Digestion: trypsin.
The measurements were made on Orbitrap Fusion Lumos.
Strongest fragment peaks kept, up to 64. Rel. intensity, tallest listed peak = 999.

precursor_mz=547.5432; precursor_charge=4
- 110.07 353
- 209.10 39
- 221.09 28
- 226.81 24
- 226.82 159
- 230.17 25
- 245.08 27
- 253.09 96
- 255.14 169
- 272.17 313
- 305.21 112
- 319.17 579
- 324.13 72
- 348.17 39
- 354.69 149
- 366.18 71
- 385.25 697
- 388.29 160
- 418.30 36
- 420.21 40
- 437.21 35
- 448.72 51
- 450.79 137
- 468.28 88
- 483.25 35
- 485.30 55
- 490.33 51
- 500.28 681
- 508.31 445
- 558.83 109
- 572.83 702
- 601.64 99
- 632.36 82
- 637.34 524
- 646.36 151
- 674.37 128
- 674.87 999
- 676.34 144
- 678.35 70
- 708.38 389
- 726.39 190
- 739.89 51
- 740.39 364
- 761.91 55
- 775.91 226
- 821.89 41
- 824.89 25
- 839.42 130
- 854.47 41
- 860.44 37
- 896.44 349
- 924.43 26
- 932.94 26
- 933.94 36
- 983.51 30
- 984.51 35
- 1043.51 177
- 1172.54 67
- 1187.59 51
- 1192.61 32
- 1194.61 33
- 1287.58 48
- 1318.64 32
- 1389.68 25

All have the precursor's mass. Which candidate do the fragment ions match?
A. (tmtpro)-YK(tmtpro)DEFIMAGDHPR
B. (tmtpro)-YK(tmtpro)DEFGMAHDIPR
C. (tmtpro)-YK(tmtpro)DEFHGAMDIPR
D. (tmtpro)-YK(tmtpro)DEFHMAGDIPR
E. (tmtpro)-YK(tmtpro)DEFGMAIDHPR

Option B, (tmtpro)-YK(tmtpro)DEFGMAHDIPR.

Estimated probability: 0.99
Peaks accounted for:
| m/z | ion |
|---|---|
| 110.07 | imm. H |
| 209.10 | int(AH) |
| 245.08 | int(DE) |
| 253.09 | int(HD) |
| 255.14 | y2-NH3 |
| 272.17 | y2 |
| 305.21 | tag ion |
| 319.17 | y5^2+ |
| 324.13 | int(AHD) |
| 354.69 | y6^2+ |
| 366.18 | int(HDI) |
| 385.25 | y3 |
| 420.21 | y7^2+ |
| 437.21 | int(AHDI) |
| 448.72 | y8^2+ |
| 450.79 | b2^2+ |
| 468.28 | b1 |
| 483.25 | y4-NH3 |
| 500.28 | y4 |
| 508.31 | b3^2+ |
| 572.83 | b4^2+ |
| 601.64 | b10^3+ |
| 637.34 | y5 |
| 646.36 | b5^2+ |
| 674.87 | b6^2+ |
| 708.38 | y6 |
| 740.39 | b7^2+ |
| 775.91 | b8^2+ |
| 839.42 | y7 |
| 860.44 | y12^2+ |
| 896.44 | y8 |
| 1043.51 | y9 |
| 1172.54 | y10 |
| 1287.58 | y11 |